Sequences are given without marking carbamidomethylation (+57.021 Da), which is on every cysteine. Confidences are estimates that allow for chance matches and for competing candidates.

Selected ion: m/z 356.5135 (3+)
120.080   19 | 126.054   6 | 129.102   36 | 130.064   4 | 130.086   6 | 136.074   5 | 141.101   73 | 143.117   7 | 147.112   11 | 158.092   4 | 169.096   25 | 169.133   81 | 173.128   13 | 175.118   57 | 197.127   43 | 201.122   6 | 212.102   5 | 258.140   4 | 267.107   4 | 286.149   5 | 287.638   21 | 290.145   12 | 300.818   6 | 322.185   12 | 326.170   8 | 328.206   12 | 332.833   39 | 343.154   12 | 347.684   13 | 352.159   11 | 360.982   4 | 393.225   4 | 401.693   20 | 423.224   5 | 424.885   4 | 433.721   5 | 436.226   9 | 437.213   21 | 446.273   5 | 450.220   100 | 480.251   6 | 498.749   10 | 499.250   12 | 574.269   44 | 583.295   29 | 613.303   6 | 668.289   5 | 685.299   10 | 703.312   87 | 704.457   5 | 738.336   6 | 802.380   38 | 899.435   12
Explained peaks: 175.118 = y1, 290.145 = y2, 437.213 = y3, 574.269 = y4, 287.638 = y4^2, 703.312 = y5, 352.159 = y5^2, 802.380 = y6, 401.693 = y6^2, 899.435 = y7, 450.220 = y7^2, 498.749 = y8^2, 332.833 = y8^3, 169.096 = b2, 158.092 = y1-NH3, 685.299 = y5-H2O, 343.154 = y5-H2O^2, 613.303 = b6-H2O, 141.101 = a2, 169.133 = int(PV-CO), 197.127 = int(PV), 267.107 = int(EH), 326.170 = int(PVE), 423.224 = int(PPVE), 120.080 = immonium F, 499.250 = y8^2 M+1
Best candidate: APPVEHFDR [99%]
Mods: none
Formula: C48H70N14O14
Calculated mass: 1066.5196 Da
Precursor mass error: -0.9 ppm
Share of listed intensity explained: 77%
Taxon: Caenorhabditis elegans
Order taken from the database: none

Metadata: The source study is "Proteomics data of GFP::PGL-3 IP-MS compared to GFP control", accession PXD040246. Species sampled: Caenorhabditis elegans. Sample conditions: material: embryos; treatment: heat stress (26 °C); extract: GFP-Trap immunoprecipitation. The protease here was trypsin. The mass spectrometer used was Orbitrap Exploris 480, with HCD as the fragmentation method.